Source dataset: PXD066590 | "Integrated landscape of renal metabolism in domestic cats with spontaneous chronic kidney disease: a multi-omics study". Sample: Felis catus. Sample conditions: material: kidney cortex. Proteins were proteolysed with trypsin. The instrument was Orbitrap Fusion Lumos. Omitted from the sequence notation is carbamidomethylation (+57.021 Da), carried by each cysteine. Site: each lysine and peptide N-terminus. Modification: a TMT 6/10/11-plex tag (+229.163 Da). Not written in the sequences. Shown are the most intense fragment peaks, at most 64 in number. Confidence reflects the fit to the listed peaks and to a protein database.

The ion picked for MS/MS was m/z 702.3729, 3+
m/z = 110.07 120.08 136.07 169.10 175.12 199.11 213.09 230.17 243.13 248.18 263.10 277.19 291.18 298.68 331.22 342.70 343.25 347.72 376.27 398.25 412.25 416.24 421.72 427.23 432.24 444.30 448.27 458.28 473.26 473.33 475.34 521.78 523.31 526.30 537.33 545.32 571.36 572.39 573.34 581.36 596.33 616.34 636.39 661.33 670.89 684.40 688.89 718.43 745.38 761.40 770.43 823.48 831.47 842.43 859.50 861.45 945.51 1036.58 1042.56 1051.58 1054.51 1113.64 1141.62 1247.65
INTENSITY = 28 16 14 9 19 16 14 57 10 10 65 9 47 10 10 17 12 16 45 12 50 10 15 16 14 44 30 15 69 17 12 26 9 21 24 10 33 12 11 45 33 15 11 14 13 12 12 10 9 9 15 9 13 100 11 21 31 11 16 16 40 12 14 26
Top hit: TLHLELDPDPEGDLGVR, firm
Elemental formula: C89[13C]4H150N23[15N]O31; Monoisotopic mass: 2104.1003 Da; Cleavages seen: 10 of 16; From protein: Single Ig and TIR domain containing (SIGIRR, A0ABI7W4B1); Protein positions: 343-359
What each peak is: 842.43: y8, 230.17: intact tag, 412.25: b5²⁺, 291.18: b3²⁺, 581.36: b3, 444.30: b2, 1054.51: y10, 110.07: Imm-H, 526.30: b7²⁺, 175.12: y1, 1051.58: b7, 347.72: b4²⁺, 421.72: y8²⁺, 616.34: y6, 331.22: b1, 745.38: y7, 823.48: b5